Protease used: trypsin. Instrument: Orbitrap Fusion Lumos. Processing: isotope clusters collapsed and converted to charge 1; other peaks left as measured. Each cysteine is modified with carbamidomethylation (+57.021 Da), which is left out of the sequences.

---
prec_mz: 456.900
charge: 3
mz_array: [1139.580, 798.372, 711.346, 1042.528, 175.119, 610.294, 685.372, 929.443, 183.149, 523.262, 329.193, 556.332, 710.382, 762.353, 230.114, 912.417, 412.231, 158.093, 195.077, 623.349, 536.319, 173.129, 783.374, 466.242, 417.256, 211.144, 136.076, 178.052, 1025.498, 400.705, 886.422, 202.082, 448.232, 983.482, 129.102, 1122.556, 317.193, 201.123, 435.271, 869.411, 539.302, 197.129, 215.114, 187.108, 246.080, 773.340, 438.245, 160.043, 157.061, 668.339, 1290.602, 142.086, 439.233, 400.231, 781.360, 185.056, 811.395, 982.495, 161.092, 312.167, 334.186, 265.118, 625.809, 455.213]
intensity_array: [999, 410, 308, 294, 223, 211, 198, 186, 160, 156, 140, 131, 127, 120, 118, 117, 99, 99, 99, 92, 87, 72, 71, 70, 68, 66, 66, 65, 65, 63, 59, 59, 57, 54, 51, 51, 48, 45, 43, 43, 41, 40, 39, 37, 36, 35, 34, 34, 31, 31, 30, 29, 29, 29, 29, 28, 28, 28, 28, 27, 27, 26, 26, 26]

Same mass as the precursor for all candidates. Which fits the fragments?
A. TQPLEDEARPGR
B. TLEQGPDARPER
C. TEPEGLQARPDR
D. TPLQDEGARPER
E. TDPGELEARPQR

Pick A, TQPLEDEARPGR.

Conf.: almost certain
What each peak is: y1 175.12 | y3 329.19 | y5 556.33 | y6 685.37 | y7²⁺ 400.71 | y8 929.44 | y9 1042.53 | y10 1139.58 | b2 230.11 | y1-NH3 158.09 | y2-NH3 215.11 | y3-NH3 312.17 | y5-NH3 539.30 | y6-H2O²⁺ 334.19 | y7-NH3 783.37 | y8-NH3 912.42 | y9-NH3 1025.50 | y10-NH3 1122.56 | y11-NH3²⁺ 625.81 | int PL-CO 183.15 | int PL 211.14 | int PLED 455.21